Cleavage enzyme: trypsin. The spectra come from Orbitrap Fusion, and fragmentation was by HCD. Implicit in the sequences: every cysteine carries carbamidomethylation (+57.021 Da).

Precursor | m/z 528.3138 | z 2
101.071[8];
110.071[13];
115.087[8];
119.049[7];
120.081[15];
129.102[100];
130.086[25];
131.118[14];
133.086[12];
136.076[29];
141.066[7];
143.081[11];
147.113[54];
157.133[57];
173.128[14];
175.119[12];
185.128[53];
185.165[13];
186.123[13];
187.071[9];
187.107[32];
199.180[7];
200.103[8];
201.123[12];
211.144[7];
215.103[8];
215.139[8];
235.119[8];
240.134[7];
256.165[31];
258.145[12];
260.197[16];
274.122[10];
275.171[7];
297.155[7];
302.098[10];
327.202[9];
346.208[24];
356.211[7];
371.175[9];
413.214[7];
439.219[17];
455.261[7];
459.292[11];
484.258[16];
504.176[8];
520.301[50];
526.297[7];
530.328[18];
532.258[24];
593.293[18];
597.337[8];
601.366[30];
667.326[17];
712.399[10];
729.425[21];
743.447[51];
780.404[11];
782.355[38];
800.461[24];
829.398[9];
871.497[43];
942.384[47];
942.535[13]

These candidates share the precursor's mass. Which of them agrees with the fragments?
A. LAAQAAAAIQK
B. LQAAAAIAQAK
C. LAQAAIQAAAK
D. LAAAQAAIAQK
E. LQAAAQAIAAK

It's D: LAAAQAAIAQK. A count of matched b and y ions gives 13 for A, 8 for B, 7 for C, 16 for D and 5 for E.

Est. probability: 99%
Peak assignments: 101.071 Imm-Q; 129.102 y1-H2O; 130.086 y1-NH3; 147.113 y1; 157.133 a2; 185.128 b2; 256.165 b3; 258.145 y2-NH3; 275.171 y2; 327.202 b4; 346.208 y3; 455.261 b5; 459.292 y4; 526.297 b6; 530.328 y5; 597.337 b7; 601.366 y6; 712.399 y7-NH3; 729.425 y7; 800.461 y8; 871.497 y9; 942.535 y10